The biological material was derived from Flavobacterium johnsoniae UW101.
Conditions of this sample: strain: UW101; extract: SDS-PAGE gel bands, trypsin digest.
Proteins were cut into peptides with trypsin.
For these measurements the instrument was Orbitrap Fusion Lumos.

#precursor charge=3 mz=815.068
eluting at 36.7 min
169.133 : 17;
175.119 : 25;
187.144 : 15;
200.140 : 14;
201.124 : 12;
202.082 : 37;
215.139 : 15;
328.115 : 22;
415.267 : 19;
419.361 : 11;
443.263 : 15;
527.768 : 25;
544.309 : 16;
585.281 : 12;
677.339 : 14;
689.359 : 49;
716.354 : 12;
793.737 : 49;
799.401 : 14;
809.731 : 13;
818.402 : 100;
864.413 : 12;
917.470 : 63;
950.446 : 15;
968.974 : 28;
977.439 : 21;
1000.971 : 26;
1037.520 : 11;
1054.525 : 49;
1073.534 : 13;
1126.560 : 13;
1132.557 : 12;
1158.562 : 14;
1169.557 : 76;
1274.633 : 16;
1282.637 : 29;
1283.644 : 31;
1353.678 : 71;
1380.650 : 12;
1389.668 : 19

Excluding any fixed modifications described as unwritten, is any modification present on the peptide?
Yes, specifically oxidation on M8.

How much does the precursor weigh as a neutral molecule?
The expression (m/z − 1.00728) × 3 evaluates to 2442.182 Da.

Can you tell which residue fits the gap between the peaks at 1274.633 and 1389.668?
The match is aspartate (D): gap 115.035, residue mass 115.027.

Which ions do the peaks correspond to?
175.119 (y1+ +R) | 689.359 (y6+) | 818.402 (y7+ +E) | 917.470 (y8+ +V) | 1054.525 (y9+ +H) | 527.768 (y9++) | 1169.557 (y10+ +D) | 585.281 (y10++) | 1282.637 (y11+ +I) | 1353.678 (y12+ +A) | 677.339 (y12++) | 864.413 (y15++ +M[+15.9949]NI) | 950.446 (y17++ +GD) | 1000.971 (y18++ +T) | 443.263 (b4+) | 544.309 (b5+ +T) | 716.354 (b7+ +GD) | 977.439 (b9+ +M[+15.9949]N) | 1274.633 (b12+ +IAI) | 1389.668 (b13+ +D) | 968.974 (y18-CH4SO++) | 415.267 (a4+) | 793.737 (precursor-CH4SO+++) | 187.144 (internal IT-CO) | 202.082 (internal SN) | 215.139 (internal IT) | 1283.644 (y11+ M+1)

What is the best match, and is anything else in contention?
KSNITGDM[+15.9949]NIAIDHVEGELTNR
Estimated probability: 99%
Other candidates: nothing close

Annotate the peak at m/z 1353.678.
The peak at m/z 1353.678 belongs to y12+, i.e. the last 12 residues (AIDHVEGELTNR), charge 1+.

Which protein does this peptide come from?
T9SS type A sorting domain-containing protein (Fjoh_3108, A5FF99), residues 130 to 151.

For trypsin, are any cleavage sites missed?
The chain stayed uncut after K1, which makes 1.